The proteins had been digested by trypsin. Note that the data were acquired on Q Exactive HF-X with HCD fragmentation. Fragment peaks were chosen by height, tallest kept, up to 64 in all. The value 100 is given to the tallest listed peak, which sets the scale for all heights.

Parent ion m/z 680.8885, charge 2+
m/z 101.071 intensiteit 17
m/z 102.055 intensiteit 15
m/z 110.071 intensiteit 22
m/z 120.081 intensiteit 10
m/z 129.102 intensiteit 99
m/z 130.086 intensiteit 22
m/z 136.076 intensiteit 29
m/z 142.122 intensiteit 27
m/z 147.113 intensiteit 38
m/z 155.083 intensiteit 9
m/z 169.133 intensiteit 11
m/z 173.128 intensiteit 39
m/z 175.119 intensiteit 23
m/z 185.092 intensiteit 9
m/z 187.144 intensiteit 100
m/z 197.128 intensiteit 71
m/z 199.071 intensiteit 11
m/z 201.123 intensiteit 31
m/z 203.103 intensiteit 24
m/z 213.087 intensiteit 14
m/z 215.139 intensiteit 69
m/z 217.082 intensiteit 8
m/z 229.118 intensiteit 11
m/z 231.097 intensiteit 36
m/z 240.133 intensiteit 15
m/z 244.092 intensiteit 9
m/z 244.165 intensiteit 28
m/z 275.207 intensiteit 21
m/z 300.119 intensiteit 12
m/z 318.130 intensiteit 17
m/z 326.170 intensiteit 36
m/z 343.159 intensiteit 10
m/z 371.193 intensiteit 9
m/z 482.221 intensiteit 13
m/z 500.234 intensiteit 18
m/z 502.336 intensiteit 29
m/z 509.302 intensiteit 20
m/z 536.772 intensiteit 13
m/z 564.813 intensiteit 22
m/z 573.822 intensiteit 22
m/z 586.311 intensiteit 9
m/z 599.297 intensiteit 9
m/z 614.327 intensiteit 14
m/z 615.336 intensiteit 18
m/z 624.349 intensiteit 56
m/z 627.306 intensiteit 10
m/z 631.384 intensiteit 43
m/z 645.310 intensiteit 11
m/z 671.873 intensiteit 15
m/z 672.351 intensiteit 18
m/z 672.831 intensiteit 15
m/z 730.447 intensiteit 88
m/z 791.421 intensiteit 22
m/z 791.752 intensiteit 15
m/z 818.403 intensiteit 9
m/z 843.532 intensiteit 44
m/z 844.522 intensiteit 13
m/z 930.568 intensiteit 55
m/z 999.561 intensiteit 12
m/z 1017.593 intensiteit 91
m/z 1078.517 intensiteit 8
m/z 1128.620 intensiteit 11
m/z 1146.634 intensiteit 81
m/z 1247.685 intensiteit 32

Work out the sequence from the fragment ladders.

The precursor sits at m/z 680.8885 with charge 2+, so the neutral mass is 1359.762 Da.

y ions read from the C-terminal end; the starting point is water plus a proton (19.018):
y1 147.113: +128.095 = K
y2 275.207: +128.094 = K
y4 502.336: +227.129 = a gap that may be A + R, or L/I + N, or Q + V (this step gives no order)
y5 631.384: +129.048 = E
y6 730.447: +99.063 = V
y7 843.532: +113.085 = L/I
y8 930.568: +87.036 = S
y9 1017.593: +87.025 = S
y10 1146.634: +129.041 = E
y11 1247.685: +101.051 = T
Taking the last y ion from MH+ leaves 113.08 = L/I

Result: LTESSLVE(227.129 Da)KK, incomplete where a mass is shown. L stands for leucine or isoleucine, which have the same mass.

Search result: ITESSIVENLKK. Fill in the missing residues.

NL weighs 227.127, for the gap of 227.129.
The whole peptide comes to 1359.761 Da, against 1359.762 measured.

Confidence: 0.99
Peak assignments:
  147.113 y1 +K
  275.207 y2 +K
  502.336 y4 +NL
  631.384 y5 +E
  730.447 y6 +V
  843.532 y7 +I
  930.568 y8 +S
  1017.593 y9 +S
  509.302 y9^2+
  1146.634 y10 +E
  573.822 y10^2+
  1247.685 y11 +T
  624.349 y11^2+
  215.139 b2 +IT
  129.102 y1-H2O
  130.086 y1-NH3
  1128.620 y10-H2O
  564.813 y10-H2O^2+
  615.336 y11-H2O^2+
  197.128 b2-H2O
  326.170 b3-H2O
  500.234 b5-H2O
  187.144 a2
  173.128 internal SI-CO
  199.071 internal ES-H2O
  201.123 internal SI
  203.103 internal TE-CO
  213.087 internal TE-H2O
  217.082 internal ES
  229.118 internal VE
  231.097 internal TE
  244.092 internal EN
  300.119 internal TES-H2O
  318.130 internal TES
  343.159 internal VEN
  102.055 imm. E